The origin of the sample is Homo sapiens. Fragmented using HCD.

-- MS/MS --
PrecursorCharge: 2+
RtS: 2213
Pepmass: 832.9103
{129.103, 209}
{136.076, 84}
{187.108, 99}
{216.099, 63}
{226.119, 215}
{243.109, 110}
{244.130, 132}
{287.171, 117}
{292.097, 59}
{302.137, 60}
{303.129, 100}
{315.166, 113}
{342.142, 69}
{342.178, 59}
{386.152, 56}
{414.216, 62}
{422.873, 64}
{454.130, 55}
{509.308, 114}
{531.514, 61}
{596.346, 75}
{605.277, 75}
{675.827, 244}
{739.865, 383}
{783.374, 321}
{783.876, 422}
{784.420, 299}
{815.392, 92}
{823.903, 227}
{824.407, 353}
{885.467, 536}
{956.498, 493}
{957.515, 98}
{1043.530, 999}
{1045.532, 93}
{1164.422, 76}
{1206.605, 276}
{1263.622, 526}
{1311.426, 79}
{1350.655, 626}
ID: VSGASGYSATSTSSFKK
Confidence: 0.99
Modified residues: none | Chemical formula: C71H113N19O27 | Precursor mass error: +0.4 ppm | Matched intensity: 86% | Bond coverage: 12 of 16 | Protein: Ceramide transfer protein (CERT1, Q9Y5P4) | Measured neutral mass: 1663.806 Da | Order not fixed by the main ion series: S11-T12, S14-K17
Marked peaks: 509.308 -> y4, 596.346 -> y5, 784.420 -> y7, 885.467 -> y8, 956.498 -> y9, 1043.530 -> y10, 1206.605 -> y11, 1263.622 -> y12, 1350.655 -> y13, 675.827 -> y13(2+), 739.865 -> y15(2+), 783.374 -> y16(2+), 187.108 -> b2, 244.130 -> b3, 315.166 -> b4, 129.103 -> y1-H2O, 226.119 -> b3-H2O, 287.171 -> a4, 823.903 -> parent-H2O(2+), 824.407 -> parent-NH3(2+), 216.099 -> internal SGA, 303.129 -> internal SGAS, 136.076 -> imm. Y, 783.876 -> y16(2+) M+1